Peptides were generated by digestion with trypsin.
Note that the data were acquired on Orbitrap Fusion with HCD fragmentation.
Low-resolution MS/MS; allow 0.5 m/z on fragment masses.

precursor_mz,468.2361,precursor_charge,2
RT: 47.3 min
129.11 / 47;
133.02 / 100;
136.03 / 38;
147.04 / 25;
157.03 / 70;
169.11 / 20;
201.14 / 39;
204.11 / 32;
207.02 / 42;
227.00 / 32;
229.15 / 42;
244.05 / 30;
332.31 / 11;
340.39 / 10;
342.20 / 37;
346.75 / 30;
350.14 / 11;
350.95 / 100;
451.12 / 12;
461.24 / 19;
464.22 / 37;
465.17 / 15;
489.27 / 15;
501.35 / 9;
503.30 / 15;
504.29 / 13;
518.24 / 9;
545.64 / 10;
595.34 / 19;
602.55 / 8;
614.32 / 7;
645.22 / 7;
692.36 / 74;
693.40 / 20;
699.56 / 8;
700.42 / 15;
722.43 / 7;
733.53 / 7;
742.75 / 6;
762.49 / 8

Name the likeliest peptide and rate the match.
DQPMLFGK
Estimated confidence: confident, 99%

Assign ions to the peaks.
{"692.36": "y6", "129.11": "y1-H2O", "464.22": "y4", "227.00": "b2-NH3", "204.11": "y2", "346.75": "y6²⁺", "244.05": "b2", "147.04": "y1", "693.40": "y6+i", "595.34": "y5", "465.17": "y4+i"}